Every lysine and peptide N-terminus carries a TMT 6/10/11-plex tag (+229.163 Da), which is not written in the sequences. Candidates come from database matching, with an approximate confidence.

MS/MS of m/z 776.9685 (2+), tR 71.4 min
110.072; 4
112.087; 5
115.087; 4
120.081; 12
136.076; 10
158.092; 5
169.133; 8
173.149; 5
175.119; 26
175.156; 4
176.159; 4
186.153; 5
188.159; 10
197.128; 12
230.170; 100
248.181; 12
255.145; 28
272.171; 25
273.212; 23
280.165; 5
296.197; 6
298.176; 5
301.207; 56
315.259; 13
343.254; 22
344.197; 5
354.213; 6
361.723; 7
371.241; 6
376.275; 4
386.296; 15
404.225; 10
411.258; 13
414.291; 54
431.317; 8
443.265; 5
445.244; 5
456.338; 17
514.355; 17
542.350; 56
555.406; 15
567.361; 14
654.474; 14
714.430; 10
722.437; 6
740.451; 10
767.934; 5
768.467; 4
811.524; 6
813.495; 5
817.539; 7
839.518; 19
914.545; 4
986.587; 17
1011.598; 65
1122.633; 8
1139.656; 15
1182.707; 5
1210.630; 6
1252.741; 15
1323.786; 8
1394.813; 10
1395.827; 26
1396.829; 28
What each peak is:
* 175.119 = y1
* 272.171 = y2
* 371.241 = y3
* 567.361 = y5
* 714.430 = y6
* 813.495 = y7
* 914.545 = y8
* 1011.598 = y9
* 1139.656 = y10
* 1252.741 = y11
* 301.207 = b1
* 414.291 = b2
* 542.350 = b3
* 740.451 = b5
* 839.518 = b6
* 986.587 = b7
* 1182.707 = b9
* 158.092 = y1-NH3
* 255.145 = y2-NH3
* 354.213 = y3-NH3
* 1122.633 = y10-NH3
* 722.437 = b5-H2O
* 273.212 = a1
* 386.296 = a2
* 514.355 = a3
* 811.524 = a6
* 768.467 = parent-NH3²⁺
* 169.133 = internal PV-CO
* 197.128 = internal PV
* 280.165 = internal PTV-H2O
* 296.197 = internal PVV
* 298.176 = internal PTV
* 344.197 = internal VFP
* 443.265 = internal VFPV
* 445.244 = internal PTVF
* 112.087 = imm R-NH3
* 120.081 = imm F
* 230.170 = whole tag
Sequences that fit:
* ALQPTVFPVVPR - confident
Molecular formula: C71[13C]4H122N17[15N]O17; Mass error: -7.4 ppm; Explained intensity: 72%; Cleavages seen: 10 of 11; Source protein: Long-chain-fatty-acid--CoA ligase (ACSL1, A0A9L0S9A9); Taxon: Equus caballus

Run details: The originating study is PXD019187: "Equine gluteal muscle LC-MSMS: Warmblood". Sampled organism(s): Equus caballus. The sample: strain: Warmblood; material: gluteus medius muscle; mixed groups: myofibrillar myopathy and control horses in one TMT10 set; extract: RIPA buffer protein extract, tryptic peptides. The digestion used trypsin. Note that the instrument was Q Exactive HF.